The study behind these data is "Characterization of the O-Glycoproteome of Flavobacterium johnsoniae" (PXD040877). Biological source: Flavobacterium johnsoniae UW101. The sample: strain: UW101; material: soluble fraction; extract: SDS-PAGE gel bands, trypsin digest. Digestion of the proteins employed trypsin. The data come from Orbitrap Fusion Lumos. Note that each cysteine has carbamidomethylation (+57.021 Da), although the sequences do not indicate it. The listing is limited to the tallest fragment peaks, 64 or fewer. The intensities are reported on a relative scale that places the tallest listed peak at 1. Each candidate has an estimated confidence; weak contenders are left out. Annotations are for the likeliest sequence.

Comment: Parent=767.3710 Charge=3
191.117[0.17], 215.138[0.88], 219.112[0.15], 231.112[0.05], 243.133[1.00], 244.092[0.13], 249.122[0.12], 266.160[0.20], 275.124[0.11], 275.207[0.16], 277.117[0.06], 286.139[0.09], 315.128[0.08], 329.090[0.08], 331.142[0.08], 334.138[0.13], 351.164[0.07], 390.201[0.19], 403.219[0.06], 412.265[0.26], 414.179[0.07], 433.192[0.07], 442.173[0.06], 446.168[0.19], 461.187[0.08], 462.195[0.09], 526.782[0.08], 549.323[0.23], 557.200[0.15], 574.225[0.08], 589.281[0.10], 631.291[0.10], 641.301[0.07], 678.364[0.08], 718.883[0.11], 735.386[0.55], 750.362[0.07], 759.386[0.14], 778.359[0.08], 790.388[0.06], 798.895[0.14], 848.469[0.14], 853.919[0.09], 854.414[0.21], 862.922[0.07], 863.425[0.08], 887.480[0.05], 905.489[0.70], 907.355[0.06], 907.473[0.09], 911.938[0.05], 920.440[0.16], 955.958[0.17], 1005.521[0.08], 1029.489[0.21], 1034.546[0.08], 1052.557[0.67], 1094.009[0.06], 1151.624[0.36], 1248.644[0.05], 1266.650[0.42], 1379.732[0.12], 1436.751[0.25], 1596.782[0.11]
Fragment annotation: 243.133 = b2 | 215.138 = a2 | 905.489 = y8 | 1052.557 = y9 | 735.386 = y6 | 1266.650 = y11 | 1151.624 = y10 | 412.265 = y3 | 1436.751 = y13 | 549.323 = y4 | 1029.489 = y18++ | 854.414 = y15-NH3++ | 266.160 = int HK | 390.201 = b3 | 446.168 = int CGLD | 955.958 = y17++ | 191.117 = int FA-CO | 275.207 = y2 | 920.440 = y16++ | 219.112 = int FA | 798.895 = y14++ | 848.469 = y7 | 334.138 = int FAD | 244.092 = int DQ | 249.122 = int EF-CO | 1379.732 = y12 | 718.883 = y13++ | 1596.782 = y14 | 275.124 = int HH | 462.195 = int FADQ | 286.139 = int GLD | 853.919 = y15-H2O++ | 461.187 = int GEHH | 315.128 = int ADQ | 331.142 = int CGL | 863.425 = y15++ isotope | 1034.546 = y9-H2O | 526.782 = y9++ | 678.364 = y5 | 862.922 = y15++ | 403.219 = int HHK | 790.388 = y14-NH3++ | 277.117 = int EF | 1094.009 = y19++ | 887.480 = y8-H2O | 1248.644 = y11-H2O
Ranked matches:
* IEFADQCGLDVFGIGEHHKK | 0.99
Modifications: only the fixed ones | Theoretical neutral mass: 2299.1056 Da | Error: -6.2 ppm | Intensity explained: 87% | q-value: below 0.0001 | Residues whose order the peaks leave open: none